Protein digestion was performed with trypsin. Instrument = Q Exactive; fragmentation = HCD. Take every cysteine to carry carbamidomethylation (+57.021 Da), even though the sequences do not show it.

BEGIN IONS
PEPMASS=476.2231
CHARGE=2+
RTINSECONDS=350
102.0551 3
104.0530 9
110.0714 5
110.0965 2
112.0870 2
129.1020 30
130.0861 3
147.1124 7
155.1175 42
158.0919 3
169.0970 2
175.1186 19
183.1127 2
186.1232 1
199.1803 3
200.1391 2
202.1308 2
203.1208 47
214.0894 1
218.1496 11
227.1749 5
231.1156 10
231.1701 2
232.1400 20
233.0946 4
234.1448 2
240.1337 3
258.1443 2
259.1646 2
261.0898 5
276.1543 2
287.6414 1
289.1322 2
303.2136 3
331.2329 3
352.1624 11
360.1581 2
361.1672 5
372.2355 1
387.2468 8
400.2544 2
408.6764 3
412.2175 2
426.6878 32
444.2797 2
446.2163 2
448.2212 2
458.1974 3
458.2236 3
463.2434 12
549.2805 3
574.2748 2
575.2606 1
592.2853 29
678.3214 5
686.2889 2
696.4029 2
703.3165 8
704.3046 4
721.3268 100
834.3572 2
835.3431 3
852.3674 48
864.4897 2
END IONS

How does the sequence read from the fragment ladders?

Precursor m/z = 476.2231, charge = 2+, neutral mass = 950.432 Da.

With water plus a proton (19.018) as the starting point, the y ladder from the C-terminus reads:
y1 175.1186: +156.1008 = R
y2 303.2136: +128.0950 = K
y3 463.2434: +160.0298 = C(+57.02)
y4 592.2853: +129.0419 = E
y5 721.3268: +129.0415 = E
y6 852.3674: +131.0406 = M
Spacing between the final y ion and MH+: 99.07 = V

b series read N-terminus first; origin at a proton (1.007):
b2 231.1156: +230.1083 = possibly E + T, or M + V (order not shown)
b3 360.1581: +129.0425 = E

The peptide that matches is VMEECKR, with a calculated mass of 950.431 Da.

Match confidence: very high, 99%
Explained peaks:
- 175.1186: y1
- 303.2136: y2
- 463.2434: y3
- 592.2853: y4
- 721.3268: y5
- 361.1672: y5(2+)
- 852.3674: y6
- 426.6878: y6(2+)
- 231.1156: b2
- 360.1581: b3
- 158.0919: y1-NH3
- 446.2163: y3-NH3
- 574.2748: y4-H2O
- 575.2606: y4-NH3
- 287.6414: y4-H2O(2+)
- 703.3165: y5-H2O
- 704.3046: y5-NH3
- 352.1624: y5-H2O(2+)
- 834.3572: y6-H2O
- 835.3431: y6-NH3
- 203.1208: a2
- 233.0946: ME-CO internal
- 261.0898: ME internal
- 289.1322: CK internal
- 102.0551: imm. E
- 104.0530: imm. M
- 112.0870: imm. R-NH3